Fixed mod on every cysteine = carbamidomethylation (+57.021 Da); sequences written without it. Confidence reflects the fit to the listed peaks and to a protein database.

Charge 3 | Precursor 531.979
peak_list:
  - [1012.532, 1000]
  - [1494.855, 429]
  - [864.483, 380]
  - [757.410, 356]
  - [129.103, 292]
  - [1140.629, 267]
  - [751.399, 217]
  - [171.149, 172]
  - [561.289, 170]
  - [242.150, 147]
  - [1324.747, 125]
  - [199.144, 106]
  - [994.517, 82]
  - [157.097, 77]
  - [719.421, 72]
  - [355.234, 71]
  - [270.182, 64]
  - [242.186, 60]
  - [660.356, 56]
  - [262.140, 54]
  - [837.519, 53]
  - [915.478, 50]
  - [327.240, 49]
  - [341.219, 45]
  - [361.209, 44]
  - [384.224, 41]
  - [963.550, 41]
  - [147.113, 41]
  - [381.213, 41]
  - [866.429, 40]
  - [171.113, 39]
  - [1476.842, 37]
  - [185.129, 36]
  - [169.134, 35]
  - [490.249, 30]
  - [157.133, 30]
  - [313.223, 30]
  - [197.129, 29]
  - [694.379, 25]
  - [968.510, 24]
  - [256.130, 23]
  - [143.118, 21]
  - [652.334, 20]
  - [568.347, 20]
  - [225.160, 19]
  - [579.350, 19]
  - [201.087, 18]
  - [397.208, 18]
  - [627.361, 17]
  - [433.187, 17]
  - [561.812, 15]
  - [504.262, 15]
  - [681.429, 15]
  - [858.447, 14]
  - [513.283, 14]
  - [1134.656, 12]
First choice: VGLAIKPGTPVAEVDK
How sure: confident, 99%
Could also be: none found
Mods: none
Protein match: Ribulose-phosphate 3-epimerase (LOC113500441, A0A7E5W8R5)
Organism: Trichoplusia ni
Order taken from the database: G8-T9
Fragment ions: y1 (147.113); y2 (262.140); y3 (361.209); y4 (490.249); y5 (561.289); y6 (660.356); y7 (757.410); y9 (915.478); y10 (1012.532); y11 (1140.629); y12++ (627.361); y13 (1324.747); y14++ (719.421); y15 (1494.855); b2 (157.097); b3 (270.182); b4 (341.219); b9 (837.519); y10-H2O (994.517); y11-H2O++ (561.812); y15-H2O (1476.842); a2 (129.103); a3 (242.186); a4 (313.223); int GL-CO (143.118); int LA-CO (157.133); int PV-CO (169.134); int GL (171.113); int LA (185.129); int PV (197.129); int AE (201.087); int GLA (242.150); int PGT (256.130); int GLAI (355.234); int KPGT (384.224); int PVAE (397.208)

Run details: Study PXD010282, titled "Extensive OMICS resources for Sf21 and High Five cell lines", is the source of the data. Species listed for the study: Spodoptera frugiperda and Trichoplusia ni. The sample: strain: High Five; material: cells; extract: tryptic peptides, high pH reversed-phase prefractionated; method: MaxQuant Andromeda peak list, HCD FTMS. Protease used: trypsin. Peaks come from MaxQuant's processed lists, in which most multiply charged fragments are given as 1+.